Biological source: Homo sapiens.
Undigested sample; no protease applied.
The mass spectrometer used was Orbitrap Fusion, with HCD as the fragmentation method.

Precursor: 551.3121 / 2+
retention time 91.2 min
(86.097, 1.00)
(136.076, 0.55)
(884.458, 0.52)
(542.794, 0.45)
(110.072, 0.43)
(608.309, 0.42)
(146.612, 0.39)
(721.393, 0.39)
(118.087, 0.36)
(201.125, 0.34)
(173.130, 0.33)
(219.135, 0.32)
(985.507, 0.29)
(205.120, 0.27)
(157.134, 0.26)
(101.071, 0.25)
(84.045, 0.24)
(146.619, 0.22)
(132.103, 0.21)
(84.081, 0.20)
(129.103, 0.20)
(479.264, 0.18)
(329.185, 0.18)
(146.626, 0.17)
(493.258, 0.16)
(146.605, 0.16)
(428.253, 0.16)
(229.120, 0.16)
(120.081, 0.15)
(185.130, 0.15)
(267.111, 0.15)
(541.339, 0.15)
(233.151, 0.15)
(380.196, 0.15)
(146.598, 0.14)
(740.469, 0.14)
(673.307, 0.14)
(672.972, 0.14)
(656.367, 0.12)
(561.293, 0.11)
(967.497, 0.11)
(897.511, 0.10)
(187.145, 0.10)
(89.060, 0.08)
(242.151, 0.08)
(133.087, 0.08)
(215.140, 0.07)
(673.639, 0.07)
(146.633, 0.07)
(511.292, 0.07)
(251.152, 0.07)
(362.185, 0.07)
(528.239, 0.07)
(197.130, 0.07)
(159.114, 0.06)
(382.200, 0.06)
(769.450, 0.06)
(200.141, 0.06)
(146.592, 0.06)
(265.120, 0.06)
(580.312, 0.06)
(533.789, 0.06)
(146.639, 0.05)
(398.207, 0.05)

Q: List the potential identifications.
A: SLQVLDLQSV, 0.99

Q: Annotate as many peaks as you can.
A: 86.097 = Imm-L/I, 118.087 = y1, 201.125 = b2, 173.130 = a2, 205.120 = y2, 101.071 = Imm-Q, 84.045 = Imm-Q-NH3, 329.185 = b3, 428.253 = b4, 541.339 = b5, 656.367 = b6, 561.293 = y5, 897.511 = b8, 769.450 = b7

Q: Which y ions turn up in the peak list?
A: y1, y2 and y5.

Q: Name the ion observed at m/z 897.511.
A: m/z 897.511 is assigned as b8, that is, the first 8 residues (SLQVLDLQ), charge 1+.

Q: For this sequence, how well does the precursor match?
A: Calculation gives m/z 551.3111, hence an error of +1.7 ppm.